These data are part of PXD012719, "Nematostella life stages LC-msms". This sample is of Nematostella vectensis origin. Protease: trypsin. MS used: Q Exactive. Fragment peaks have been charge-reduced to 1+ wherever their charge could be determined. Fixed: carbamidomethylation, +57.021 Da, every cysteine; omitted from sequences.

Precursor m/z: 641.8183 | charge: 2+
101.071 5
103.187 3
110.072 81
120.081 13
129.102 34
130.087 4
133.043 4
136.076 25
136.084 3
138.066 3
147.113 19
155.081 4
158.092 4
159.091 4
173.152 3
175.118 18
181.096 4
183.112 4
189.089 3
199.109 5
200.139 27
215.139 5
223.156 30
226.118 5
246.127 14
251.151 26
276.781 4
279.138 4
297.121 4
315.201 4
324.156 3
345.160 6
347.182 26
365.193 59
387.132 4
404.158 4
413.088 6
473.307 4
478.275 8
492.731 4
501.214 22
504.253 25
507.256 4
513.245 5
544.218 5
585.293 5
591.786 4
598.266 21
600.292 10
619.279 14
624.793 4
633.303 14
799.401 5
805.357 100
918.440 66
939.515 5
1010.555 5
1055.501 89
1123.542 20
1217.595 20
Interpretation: NIHIWDANGSR
Chance of being right: 0.99
Modifications: none | Elemental formula: C55H83N19O17 | Precursor error: +0.5 ppm | Intensity explained: 63% | Bond coverage: 6 of 10 | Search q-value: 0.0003 | Stretches of unproven order: N1-I2, A7-S10
Peak labels:
101.071 5 ?
103.187 3 ?
110.072 81 H immonium
120.081 13 ?
129.102 34 ?
130.087 4 ?
133.043 4 ?
136.076 25 ?
136.084 3 ?
138.066 3 ?
147.113 19 ?
155.081 4 ?
158.092 4 y1-NH3
159.091 4 W immonium
173.152 3 ?
175.118 18 y1
181.096 4 ?
183.112 4 ?
189.089 3 ?
199.109 5 ?
200.139 27 a2
215.139 5 ?
223.156 30 IH-CO internal
226.118 5 ?
246.127 14 ?
251.151 26 IH internal
276.781 4 ?
279.138 4 ?
297.121 4 ?
315.201 4 ?
324.156 3 ?
345.160 6 ?
347.182 26 b3-H2O
365.193 59 b3
387.132 4 ?
404.158 4 ?
413.088 6 ?
473.307 4 ?
478.275 8 b4
492.731 4 ?
501.214 22 ?
504.253 25 y5
507.256 4 ?
513.245 5 ?
544.218 5 ?
585.293 5 ?
591.786 4 ?
598.266 21 ?
600.292 10 ?
619.279 14 y6
624.793 4 ?
633.303 14 precursor-NH3++
799.401 5 ?
805.357 100 y7
918.440 66 y8
939.515 5 ?
1010.555 5 ?
1055.501 89 y9
1123.542 20 ?
1217.595 20 ?